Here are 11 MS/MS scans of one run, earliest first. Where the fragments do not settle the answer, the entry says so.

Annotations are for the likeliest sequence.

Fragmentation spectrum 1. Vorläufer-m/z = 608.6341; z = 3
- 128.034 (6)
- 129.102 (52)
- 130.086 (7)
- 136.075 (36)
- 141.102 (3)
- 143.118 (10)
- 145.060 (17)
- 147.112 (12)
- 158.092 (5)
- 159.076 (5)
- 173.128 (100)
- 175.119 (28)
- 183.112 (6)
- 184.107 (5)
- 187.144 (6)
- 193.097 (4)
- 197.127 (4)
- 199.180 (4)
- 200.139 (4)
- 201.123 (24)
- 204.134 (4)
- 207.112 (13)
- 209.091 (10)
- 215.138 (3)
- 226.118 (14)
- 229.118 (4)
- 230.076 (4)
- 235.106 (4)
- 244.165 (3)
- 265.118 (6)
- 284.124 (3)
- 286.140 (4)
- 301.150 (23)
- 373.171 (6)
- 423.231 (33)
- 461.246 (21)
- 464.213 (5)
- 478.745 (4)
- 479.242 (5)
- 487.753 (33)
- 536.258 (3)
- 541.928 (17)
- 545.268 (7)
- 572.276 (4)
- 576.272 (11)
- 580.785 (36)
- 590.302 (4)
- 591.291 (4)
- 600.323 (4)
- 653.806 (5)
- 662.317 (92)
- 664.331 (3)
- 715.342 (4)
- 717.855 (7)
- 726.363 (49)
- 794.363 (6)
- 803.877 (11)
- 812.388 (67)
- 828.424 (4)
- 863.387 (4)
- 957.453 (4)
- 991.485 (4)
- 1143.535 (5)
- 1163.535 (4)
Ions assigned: no ion series assigned
Top hit: unassigned

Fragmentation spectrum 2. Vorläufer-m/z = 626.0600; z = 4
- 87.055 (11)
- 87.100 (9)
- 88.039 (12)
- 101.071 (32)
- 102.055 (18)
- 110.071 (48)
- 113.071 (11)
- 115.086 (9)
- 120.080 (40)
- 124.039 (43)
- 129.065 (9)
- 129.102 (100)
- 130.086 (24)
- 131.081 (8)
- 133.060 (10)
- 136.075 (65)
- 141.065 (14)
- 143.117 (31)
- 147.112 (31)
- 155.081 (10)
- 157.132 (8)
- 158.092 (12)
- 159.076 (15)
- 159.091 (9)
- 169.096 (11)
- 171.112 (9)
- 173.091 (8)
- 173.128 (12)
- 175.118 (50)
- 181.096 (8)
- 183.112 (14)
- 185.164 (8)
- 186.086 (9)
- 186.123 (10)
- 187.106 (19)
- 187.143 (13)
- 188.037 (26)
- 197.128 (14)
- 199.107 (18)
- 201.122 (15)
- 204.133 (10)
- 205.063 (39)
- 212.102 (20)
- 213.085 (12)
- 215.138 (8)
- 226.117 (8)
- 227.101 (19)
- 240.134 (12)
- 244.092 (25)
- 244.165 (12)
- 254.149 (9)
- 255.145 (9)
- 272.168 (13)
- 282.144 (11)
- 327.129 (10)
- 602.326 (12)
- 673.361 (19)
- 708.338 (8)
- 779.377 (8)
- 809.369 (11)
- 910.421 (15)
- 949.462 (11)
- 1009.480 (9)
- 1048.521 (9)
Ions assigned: no ion series assigned
Top hit: no reliable match

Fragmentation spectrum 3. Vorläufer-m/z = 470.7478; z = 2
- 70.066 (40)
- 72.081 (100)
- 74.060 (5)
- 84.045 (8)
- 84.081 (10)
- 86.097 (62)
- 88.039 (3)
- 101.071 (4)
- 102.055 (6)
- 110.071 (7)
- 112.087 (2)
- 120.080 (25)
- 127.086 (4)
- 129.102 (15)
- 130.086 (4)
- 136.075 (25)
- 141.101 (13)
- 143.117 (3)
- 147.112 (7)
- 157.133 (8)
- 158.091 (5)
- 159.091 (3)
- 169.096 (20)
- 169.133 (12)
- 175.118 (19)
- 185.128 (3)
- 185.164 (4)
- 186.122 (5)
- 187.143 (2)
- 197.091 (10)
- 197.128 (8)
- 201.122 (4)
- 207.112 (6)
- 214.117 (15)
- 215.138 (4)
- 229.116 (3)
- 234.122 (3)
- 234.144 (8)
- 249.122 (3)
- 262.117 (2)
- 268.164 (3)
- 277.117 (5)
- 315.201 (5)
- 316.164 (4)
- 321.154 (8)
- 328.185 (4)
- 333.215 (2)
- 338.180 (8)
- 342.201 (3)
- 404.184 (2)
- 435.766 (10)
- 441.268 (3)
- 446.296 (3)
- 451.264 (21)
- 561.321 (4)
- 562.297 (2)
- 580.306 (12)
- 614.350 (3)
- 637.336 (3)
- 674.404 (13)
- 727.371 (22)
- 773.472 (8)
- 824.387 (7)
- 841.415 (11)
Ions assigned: no ion series assigned
Top hit: no confident match
Some peaks fit a peptide that may have been co-isolated: APVIDLVSK [z=2] - y(1)+ 147.11 | b(2)+ 169.10 | y(2)+ 234.14 | b(3)+ 268.16 | y(3)+ 333.22 | y(4)+ 446.30 | y(5)+ 561.32 | y(6)+ 674.40 | y(7)+ 773.47

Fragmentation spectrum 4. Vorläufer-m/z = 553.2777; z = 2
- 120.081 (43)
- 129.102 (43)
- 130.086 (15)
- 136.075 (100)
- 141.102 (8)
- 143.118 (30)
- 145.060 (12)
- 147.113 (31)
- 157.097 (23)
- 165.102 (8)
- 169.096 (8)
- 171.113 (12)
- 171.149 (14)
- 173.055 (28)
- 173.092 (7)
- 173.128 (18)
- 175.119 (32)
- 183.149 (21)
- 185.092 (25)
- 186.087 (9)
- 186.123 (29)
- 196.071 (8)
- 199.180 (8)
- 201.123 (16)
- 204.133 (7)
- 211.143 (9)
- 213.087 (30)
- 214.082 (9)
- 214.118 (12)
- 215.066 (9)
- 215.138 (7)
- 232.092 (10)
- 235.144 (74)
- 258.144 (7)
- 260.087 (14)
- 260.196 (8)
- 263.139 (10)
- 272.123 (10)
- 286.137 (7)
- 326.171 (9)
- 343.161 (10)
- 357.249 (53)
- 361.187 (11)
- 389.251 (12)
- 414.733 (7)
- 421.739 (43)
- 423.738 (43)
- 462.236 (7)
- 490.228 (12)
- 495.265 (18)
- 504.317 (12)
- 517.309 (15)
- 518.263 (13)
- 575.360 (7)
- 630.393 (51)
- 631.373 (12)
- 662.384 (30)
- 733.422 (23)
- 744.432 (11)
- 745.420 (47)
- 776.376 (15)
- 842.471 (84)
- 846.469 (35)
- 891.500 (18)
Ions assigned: y(1)+ 175.12 | y(6)+ 745.42 | y(7)+ 846.47 | y(7)++ 423.74 | b(2)+ 145.06 | b(3)+ 260.09 | y(7)-H2O++ 414.73 | a(3)+ 232.09
Top hit: SGDTEAEKLR
Confidence in the match: about even

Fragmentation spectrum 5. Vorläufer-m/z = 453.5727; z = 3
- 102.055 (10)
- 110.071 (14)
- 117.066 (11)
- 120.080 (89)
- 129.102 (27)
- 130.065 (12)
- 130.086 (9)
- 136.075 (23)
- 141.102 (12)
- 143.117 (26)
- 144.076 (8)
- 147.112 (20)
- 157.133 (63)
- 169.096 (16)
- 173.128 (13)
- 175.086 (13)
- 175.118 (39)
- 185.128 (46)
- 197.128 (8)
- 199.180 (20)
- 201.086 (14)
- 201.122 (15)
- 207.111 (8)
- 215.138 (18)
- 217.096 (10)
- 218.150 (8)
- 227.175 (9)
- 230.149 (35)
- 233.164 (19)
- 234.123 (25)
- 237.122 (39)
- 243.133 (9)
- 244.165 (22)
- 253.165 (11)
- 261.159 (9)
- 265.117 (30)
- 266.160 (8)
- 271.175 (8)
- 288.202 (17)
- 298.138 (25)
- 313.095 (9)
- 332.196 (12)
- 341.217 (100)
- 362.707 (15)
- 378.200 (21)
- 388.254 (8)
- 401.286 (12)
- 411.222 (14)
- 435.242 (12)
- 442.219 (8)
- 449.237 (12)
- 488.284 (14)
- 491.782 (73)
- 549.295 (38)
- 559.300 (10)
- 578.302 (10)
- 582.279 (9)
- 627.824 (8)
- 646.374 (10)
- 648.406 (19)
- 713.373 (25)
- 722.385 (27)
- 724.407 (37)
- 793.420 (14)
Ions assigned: no ion series assigned
Top hit: no peptide assigned

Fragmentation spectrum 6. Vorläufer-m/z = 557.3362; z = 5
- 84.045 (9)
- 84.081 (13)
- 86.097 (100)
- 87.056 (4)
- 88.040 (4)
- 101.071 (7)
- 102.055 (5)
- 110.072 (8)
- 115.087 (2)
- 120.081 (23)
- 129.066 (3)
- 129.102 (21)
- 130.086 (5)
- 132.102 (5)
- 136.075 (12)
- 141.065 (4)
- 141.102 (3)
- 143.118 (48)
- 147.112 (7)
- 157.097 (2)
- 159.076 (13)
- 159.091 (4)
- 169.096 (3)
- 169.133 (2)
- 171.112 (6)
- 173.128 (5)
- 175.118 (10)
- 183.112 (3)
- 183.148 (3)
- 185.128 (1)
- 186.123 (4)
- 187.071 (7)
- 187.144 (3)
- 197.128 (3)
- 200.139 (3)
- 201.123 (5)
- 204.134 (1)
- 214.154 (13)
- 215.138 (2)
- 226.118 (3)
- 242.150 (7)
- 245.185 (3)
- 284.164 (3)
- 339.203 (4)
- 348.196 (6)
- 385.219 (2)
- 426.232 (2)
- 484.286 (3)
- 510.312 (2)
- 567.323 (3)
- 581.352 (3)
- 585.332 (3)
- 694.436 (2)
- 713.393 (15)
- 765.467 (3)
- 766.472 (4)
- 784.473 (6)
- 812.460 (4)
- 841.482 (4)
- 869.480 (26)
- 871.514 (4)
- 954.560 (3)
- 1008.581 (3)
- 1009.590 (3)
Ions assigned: no ion series assigned
Top hit: unknown

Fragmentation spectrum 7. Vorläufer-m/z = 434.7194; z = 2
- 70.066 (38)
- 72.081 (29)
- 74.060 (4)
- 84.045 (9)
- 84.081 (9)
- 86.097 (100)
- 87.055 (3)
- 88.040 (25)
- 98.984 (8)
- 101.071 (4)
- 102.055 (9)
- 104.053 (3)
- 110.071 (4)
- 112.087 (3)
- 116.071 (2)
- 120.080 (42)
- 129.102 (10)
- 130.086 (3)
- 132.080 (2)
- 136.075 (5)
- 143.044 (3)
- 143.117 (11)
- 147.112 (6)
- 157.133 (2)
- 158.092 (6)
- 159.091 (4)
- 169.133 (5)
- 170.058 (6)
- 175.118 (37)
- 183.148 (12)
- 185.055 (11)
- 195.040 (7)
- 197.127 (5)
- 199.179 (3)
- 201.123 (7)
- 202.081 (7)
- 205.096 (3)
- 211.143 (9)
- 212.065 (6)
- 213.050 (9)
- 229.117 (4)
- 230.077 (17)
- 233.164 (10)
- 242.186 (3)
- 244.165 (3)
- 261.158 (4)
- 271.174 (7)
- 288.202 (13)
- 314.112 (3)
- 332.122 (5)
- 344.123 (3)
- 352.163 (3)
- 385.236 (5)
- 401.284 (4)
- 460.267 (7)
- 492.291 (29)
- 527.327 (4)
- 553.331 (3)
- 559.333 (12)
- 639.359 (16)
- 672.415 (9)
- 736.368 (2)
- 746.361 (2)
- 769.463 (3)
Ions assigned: y(1)+ 175.12 | y(2)+ 288.20 | y(4)+ 492.29 | y(5)+ 639.36 | b(2)+ 230.08 | y(1)-NH3+ 158.09 | y(2)-NH3+ 271.17 | y(6)-NH3+ 736.37 | b(2)-H2O+ 212.07 | b(2)-NH3+ 213.05 | a(1)+ 88.04 | a(2)+ 202.08 | int(FG) 205.10 | int(FI-CO) 233.16 | int(FI) 261.16 | int(FGF) 352.16 | imm(L/I) 86.10 | imm(N) 87.06 | imm(R-NH3) 112.09 | imm(F) 120.08
Top hit: DNFGFIR
Confidence in the match: about even
Looks chimeric with: VPLVWVR [z=2] - b(2)+ 197.13 | y(3)+ 460.27 | y(4)+ 559.33 | y(5)+ 672.42 | y(6)+ 769.46

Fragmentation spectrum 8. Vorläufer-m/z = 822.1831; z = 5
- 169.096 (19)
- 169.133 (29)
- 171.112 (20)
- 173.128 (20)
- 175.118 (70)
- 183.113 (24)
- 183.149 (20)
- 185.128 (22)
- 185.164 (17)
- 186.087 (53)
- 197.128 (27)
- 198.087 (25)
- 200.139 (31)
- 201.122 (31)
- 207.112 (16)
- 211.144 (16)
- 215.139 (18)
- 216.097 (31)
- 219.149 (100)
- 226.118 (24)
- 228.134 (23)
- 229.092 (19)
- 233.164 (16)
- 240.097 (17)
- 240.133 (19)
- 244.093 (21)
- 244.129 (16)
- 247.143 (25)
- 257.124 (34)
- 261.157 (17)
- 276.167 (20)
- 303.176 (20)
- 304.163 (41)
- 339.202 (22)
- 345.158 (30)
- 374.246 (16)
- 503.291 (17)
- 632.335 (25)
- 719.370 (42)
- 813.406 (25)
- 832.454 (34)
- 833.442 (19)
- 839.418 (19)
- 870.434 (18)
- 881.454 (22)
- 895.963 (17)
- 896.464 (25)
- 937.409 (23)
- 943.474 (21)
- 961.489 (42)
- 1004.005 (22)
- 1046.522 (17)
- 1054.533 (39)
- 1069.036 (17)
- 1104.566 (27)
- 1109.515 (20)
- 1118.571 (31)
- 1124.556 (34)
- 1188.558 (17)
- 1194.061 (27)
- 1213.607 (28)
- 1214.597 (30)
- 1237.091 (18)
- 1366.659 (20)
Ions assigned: no ion series assigned
Top hit: unknown

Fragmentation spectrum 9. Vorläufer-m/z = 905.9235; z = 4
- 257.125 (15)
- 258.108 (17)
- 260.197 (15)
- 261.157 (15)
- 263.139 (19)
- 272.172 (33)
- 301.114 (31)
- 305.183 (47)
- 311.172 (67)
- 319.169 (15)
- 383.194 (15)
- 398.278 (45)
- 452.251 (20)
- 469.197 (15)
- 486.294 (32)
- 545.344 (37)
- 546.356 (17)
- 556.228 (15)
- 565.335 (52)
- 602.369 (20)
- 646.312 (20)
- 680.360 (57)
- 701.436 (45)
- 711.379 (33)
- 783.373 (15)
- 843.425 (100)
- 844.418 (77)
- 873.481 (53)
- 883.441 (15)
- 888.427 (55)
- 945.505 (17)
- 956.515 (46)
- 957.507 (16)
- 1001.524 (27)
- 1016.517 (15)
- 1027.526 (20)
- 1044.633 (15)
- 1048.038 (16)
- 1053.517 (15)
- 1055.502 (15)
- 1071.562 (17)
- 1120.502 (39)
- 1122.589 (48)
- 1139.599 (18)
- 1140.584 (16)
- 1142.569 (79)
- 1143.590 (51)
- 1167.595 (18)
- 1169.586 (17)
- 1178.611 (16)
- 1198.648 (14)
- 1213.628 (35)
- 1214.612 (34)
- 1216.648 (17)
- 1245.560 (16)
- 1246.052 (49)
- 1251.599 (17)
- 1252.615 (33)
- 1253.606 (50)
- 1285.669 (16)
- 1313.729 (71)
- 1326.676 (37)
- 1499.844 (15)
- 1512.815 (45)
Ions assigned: no ion series assigned
Top hit: no peptide assigned

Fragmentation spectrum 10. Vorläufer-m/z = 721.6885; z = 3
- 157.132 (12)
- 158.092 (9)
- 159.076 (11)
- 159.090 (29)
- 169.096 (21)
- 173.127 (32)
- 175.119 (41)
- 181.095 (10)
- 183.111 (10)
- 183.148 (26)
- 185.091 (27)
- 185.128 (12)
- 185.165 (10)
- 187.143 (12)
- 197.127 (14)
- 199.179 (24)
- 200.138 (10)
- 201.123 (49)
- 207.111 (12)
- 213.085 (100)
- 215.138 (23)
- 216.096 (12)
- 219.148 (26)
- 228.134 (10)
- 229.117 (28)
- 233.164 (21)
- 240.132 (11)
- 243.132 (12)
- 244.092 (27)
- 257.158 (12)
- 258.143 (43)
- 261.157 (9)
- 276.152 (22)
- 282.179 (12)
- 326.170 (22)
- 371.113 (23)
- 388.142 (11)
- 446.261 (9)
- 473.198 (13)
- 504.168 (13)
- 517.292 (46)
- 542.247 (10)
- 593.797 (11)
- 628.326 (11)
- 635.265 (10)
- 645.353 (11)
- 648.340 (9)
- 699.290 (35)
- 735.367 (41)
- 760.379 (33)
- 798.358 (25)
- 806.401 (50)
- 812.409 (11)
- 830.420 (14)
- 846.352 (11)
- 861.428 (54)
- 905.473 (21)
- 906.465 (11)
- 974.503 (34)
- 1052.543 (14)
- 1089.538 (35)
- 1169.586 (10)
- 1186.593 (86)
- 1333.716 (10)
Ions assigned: no ion series assigned
Top hit: unassigned
Some peaks fit a peptide that may have been co-isolated: LDSTVVSQPAIFVASMAAVEK [z=3] - b(2)+ 229.12 | y(4)+ 446.26 | y(6)+ 648.34 | y(7)+ 735.37 | b(8)+ 830.42 | y(9)+ 905.47 | y(10)+ 1052.54 | y(13)+ 1333.72

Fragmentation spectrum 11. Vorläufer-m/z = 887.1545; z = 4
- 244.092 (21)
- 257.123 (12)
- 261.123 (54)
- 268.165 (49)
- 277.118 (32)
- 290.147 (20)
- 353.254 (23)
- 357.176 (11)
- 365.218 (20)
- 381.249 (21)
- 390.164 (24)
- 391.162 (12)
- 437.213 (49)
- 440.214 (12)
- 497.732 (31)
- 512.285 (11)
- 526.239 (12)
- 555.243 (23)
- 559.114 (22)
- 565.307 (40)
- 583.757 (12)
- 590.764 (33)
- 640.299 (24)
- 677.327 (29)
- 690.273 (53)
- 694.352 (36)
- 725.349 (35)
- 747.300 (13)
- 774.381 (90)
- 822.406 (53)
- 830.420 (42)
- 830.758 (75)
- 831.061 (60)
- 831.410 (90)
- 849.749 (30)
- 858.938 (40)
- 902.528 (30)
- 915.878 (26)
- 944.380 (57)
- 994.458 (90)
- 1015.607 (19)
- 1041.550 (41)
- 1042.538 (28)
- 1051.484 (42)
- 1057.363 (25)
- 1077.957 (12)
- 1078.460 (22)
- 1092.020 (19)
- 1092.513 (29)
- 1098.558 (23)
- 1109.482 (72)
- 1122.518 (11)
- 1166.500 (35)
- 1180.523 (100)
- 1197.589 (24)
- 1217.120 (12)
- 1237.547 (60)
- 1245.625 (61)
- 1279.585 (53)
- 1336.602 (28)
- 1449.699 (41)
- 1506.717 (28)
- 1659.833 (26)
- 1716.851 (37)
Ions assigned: no ion series assigned
Top hit: no reliable match

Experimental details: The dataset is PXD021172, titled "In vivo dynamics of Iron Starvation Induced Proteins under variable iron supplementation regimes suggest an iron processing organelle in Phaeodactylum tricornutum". Sample source (organism): Phaeodactylum tricornutum. Experimental condition: material: cells. The peptides come from proteins digested with trypsin. Acquisition instrument: Q Exactive Plus.